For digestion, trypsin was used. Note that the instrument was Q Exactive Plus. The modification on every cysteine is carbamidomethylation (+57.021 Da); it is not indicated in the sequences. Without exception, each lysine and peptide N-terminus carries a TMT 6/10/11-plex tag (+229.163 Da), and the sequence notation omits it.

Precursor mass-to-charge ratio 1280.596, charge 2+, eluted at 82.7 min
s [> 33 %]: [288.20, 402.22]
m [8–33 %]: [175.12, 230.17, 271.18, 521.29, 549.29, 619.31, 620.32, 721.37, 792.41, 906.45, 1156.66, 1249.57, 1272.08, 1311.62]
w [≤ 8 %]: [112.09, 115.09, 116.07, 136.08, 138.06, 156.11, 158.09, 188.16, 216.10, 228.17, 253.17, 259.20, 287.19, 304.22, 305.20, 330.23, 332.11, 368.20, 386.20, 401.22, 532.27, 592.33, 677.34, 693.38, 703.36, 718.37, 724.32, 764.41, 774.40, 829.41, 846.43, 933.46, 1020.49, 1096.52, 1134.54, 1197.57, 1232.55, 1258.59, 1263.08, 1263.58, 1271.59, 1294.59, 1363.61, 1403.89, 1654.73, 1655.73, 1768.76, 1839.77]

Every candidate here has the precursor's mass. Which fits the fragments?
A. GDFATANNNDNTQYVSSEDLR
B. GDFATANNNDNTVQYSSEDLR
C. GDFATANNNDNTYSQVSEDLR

GDFATANNNDNTYSQVSEDLR, choice C.

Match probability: 0.99
Ion assignments:
mz,ion
175.12,y1
288.20,y2
532.27,y4
619.31,y5
718.37,y6
846.43,y7
933.46,y8
1096.52,y9
1197.57,y10
1311.62,y11
1654.73,y14
1768.76,y15
287.19,b1
402.22,b2
549.29,b3
620.32,b4
721.37,b5
792.41,b6
906.45,b7
1020.49,b8
1134.54,b9
1249.57,b10
1363.61,b11
158.09,y1-17
271.18,y2-17
386.20,y3-17
829.41,y7-17
1294.59,y11-17
703.36,b5-18
774.40,b6-18
1232.55,b10-17
259.20,a1
521.29,a3
592.33,a4
693.38,a5
764.41,a6
1271.59,precursor-18(2+)
1272.08,precursor-17(2+)
216.10,internal NT
332.11,internal SED
112.09,immonium R-17
136.08,immonium Y
230.17,tag ion
1655.73,y14 13C